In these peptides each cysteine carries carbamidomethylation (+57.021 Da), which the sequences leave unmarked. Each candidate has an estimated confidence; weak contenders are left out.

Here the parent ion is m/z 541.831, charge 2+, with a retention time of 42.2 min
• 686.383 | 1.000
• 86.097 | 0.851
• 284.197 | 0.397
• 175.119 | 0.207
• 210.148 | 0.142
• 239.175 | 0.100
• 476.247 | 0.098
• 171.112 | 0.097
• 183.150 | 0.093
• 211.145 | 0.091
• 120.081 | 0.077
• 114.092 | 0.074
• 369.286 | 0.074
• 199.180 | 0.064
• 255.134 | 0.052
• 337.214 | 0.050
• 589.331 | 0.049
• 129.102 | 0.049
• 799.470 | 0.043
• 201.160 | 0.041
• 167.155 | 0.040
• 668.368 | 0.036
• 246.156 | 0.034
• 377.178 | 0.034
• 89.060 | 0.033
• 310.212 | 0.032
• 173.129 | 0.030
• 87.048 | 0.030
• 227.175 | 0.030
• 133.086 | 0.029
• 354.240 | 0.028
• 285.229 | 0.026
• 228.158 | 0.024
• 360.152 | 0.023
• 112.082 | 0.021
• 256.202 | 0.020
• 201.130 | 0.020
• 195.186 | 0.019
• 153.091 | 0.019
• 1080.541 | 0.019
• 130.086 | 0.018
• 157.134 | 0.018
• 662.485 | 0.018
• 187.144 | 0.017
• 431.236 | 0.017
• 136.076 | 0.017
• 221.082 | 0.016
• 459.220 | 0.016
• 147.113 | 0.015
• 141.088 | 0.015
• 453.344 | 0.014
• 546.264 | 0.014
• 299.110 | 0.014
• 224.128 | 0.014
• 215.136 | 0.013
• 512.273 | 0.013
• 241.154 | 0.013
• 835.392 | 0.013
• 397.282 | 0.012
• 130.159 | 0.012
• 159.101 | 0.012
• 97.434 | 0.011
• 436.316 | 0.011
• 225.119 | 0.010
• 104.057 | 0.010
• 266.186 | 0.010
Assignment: LGLIPIVSDR [99%]
Mods: none; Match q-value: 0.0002; Protein: DNA-directed RNA polymerase RpoA/D/Rpb3-type domain-containing protein (LOC112291047, A9SHD1); Residues: 71-80; Measured neutral mass: 1081.647 Da
Explained peaks: 175.119 [y1], 377.178 [y3], 476.247 [y4], 589.331 [y5], 686.383 [y6], 799.470 [y7], 171.112 [b2], 284.197 [b3], 397.282 [b4], 360.152 [y3-NH3], 459.220 [y4-NH3], 668.368 [y6-H2O], 266.186 [b3-H2O], 256.202 [a3], 369.286 [a4], 183.150 [int IP-CO], 199.180 [int LI-CO], 211.145 [int IP], 227.175 [int LI], 310.212 [int PIV], 512.273 [int PIVSD], 86.097 [L/I immonium]

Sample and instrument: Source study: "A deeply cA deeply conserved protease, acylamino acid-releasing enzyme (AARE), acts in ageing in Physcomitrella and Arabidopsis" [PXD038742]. The study examines the role of acylamino acid-releasing enzymes (AARE), proteases acting on oxidized proteins, in plant ageing in the moss Physcomitrella and in Arabidopsis. Proteomics here covers immunoprecipitations of Citrine-tagged PpAARE isoforms from Physcomitrella protonema to identify the tagged protein and its interaction partners, including other AARE isoforms. Sample conditions: organism: Physcomitrella patens. The proteins were cleaved with trypsin. MS used: Q Exactive.